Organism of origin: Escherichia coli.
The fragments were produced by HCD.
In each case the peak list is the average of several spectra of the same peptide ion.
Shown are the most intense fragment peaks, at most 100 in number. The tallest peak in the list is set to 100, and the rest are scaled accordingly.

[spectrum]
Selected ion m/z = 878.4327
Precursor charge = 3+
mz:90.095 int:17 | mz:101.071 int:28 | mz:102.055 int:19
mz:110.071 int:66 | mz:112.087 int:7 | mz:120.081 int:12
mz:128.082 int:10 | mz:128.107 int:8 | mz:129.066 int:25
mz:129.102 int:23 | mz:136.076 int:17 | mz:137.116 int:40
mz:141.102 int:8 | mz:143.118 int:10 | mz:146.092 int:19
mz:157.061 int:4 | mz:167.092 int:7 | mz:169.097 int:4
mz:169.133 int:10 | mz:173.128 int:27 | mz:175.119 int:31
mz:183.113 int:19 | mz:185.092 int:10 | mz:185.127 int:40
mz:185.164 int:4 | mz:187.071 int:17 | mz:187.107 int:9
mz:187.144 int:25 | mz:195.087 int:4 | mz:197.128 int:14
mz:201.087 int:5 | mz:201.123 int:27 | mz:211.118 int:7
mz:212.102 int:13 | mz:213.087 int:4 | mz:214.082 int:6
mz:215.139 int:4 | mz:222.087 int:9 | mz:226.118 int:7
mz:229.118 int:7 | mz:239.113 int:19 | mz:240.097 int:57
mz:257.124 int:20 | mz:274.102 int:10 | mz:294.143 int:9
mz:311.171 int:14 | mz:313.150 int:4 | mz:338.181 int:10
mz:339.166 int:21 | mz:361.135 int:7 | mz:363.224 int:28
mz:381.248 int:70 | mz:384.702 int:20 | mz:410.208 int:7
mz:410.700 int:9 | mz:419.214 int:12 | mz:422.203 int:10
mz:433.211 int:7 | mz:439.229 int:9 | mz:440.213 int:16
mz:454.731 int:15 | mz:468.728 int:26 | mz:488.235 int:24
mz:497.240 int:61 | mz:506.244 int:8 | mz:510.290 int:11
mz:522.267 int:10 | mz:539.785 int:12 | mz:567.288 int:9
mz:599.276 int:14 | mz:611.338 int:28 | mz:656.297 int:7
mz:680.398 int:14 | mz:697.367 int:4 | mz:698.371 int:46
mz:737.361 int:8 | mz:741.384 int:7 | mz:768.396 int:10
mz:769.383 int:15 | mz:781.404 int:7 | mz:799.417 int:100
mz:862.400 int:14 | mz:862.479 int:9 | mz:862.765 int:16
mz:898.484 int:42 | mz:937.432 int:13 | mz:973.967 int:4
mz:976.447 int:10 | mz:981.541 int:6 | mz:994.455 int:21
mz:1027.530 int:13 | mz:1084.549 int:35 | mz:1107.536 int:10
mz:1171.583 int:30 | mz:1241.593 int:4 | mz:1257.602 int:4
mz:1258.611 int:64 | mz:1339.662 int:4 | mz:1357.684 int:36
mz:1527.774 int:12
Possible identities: {"QQVTQTM(cam)NAGIVSSGEVTSTEPVR(cam)": "30%", "QQVTQTMNAGIVSSGEVTSTE(cam)PVR(cam)": "20%", "QQVTQTMNAGIVSSGE(cam)VTSTEPVR(cam)": "10%"}
Peak annotations (top candidate):
m/z 101.071: a1+
m/z 102.055: imm E
m/z 239.113: b2-H2O+
m/z 240.097: b2-NH3+
m/z 257.124: b2+
m/z 338.181: b3-H2O+
m/z 339.166: b3-NH3+
m/z 439.229: b4-H2O+
m/z 440.213: b4-NH3+
m/z 567.288: b5-H2O+